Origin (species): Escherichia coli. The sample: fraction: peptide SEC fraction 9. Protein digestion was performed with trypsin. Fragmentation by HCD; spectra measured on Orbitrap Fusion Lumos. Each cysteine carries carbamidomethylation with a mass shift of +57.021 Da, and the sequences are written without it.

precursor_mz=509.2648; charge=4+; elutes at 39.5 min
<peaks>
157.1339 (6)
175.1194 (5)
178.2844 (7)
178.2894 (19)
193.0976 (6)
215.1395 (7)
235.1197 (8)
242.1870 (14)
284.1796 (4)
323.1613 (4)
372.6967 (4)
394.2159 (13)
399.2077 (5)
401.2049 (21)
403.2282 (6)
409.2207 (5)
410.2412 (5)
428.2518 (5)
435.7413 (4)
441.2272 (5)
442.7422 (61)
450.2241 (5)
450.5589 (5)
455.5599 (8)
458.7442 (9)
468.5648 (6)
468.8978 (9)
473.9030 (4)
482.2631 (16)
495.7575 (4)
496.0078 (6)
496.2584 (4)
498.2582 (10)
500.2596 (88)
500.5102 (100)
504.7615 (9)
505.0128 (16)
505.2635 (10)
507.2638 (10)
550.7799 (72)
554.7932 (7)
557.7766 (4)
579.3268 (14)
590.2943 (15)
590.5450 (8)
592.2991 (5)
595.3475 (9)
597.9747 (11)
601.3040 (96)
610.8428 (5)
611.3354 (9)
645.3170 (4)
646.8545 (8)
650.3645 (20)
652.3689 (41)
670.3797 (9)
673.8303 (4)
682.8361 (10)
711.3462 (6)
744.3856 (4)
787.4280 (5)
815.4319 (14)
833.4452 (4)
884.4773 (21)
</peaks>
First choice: ELKELGYTSEPHAAVAYR, 0.99
Mods: none; Molecular formula: C91H140N24O29; Calculated monoisotopic mass: 2033.0218 Da; Precursor error: +4.1 ppm; Intensity explained: 61%; Protein: Threonine synthase (thrC, P00934); Location: 342-359; Order taken from the database: E1-L2, K3-L5, A14-V15, A16-Y17
Peak identities: y1 at 175.1194 | a2 at 215.1395 | internal PH at 235.1197 | internal LK at 242.1870 | y7^2 at 394.2159 | y11^3 at 401.2049 | y3 at 409.2207 | internal KELG at 428.2518 | y8^2 at 442.7422 | y12^3 at 455.5599 | b8-H2O^2 at 458.7442 | b4-H2O at 482.2631 | y9-H2O^2 at 498.2582 | precursor-H2O^4 at 504.7615 | precursor-NH3^4 at 505.0128 | precursor-NH3^4 M+1 at 505.2635 | y9^2 at 507.2638 | y10^2 at 550.7799 | y5 at 579.3268 | y11-H2O^2 at 592.2991 | b5-H2O at 595.3475 | y16^3 at 597.9747 | y11^2 at 601.3040 | y6 at 650.3645 | b6-H2O at 652.3689 | b6 at 670.3797 | y12-H2O^2 at 673.8303 | y12^2 at 682.8361 | y13^2 at 711.3462 | y7 at 787.4280 | b7-H2O at 815.4319 | b7 at 833.4452 | y8 at 884.4773